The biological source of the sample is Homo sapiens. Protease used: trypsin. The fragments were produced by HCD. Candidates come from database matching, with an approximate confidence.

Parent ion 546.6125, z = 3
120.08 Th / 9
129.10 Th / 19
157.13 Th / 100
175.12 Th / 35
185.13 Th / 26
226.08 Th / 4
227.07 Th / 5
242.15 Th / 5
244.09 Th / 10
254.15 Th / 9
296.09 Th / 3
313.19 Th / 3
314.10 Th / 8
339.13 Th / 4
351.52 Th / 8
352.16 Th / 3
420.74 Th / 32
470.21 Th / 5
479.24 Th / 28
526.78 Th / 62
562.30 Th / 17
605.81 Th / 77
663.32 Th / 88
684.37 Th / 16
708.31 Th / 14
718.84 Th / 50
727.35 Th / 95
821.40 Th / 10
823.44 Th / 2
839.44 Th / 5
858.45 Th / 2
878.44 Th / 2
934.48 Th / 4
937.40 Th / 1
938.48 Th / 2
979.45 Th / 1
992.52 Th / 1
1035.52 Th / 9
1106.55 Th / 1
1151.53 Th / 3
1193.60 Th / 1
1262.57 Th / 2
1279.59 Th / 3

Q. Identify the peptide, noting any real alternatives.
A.
1. ALQDSAPDRPSPVER (confidence 99%)

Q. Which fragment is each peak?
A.
157.13: a_2
727.35: y_13²⁺
663.32: y_12²⁺
605.81: y_11²⁺
526.78: y_9²⁺
718.84: y_13-NH3²⁺
175.12: y_1
420.74: y_7²⁺
185.13: b_2
562.30: y_10²⁺
684.37: y_6
244.09: int QD
1035.52: y_9-NH3
242.15: int LQ
313.19: b_3
823.44: y_7-NH3
1193.60: y_11-NH3
1106.55: y_10-NH3